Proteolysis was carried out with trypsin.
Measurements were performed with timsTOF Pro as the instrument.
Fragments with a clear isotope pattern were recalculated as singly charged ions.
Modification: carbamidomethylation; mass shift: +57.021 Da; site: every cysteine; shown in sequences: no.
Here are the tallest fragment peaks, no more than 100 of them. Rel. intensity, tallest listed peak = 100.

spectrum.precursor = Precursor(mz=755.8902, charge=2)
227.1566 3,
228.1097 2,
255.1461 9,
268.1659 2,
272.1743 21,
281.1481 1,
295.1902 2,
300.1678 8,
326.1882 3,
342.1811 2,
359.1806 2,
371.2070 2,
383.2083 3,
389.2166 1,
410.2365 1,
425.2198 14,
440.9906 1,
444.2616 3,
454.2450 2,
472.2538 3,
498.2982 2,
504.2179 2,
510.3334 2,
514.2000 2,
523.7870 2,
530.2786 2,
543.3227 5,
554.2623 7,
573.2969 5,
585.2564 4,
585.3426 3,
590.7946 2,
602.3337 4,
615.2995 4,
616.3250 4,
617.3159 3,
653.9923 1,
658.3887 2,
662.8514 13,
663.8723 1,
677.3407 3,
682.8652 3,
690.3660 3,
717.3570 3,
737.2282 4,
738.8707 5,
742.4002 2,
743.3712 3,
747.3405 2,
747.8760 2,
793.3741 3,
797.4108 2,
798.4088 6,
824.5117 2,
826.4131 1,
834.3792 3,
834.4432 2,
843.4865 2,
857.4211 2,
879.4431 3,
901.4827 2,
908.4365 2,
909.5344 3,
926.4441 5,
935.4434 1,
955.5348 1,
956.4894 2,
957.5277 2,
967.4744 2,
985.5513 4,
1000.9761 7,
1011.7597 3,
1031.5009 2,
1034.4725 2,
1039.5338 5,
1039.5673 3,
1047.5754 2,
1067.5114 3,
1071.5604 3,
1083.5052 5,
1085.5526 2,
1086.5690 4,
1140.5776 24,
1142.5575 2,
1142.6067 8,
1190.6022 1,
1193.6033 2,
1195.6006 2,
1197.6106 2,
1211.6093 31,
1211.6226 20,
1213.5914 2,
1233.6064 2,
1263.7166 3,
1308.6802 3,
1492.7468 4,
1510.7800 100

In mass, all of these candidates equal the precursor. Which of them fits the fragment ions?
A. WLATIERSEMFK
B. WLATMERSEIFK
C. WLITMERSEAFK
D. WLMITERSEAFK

Candidate A. Count of matched b and y ions: 14 for A, 7 for B, 3 for C and 4 for D.

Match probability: 0.99
Matched peaks: 425.2198: y3, 554.2623: y4, 797.4108: y6, 926.4441: y7, 1039.5338: y8, 1140.5776: y9, 1211.6093: y10, 662.8514: y11^2, 300.1678: b2, 371.2070: b3, 472.2538: b4, 585.3426: b5, 957.5277: b8, 1086.5690: b9, 908.4365: y7-18, 1193.6033: y10-18, 454.2450: b4-18, 272.1743: a2, 444.2616: a4, 1510.7800: parent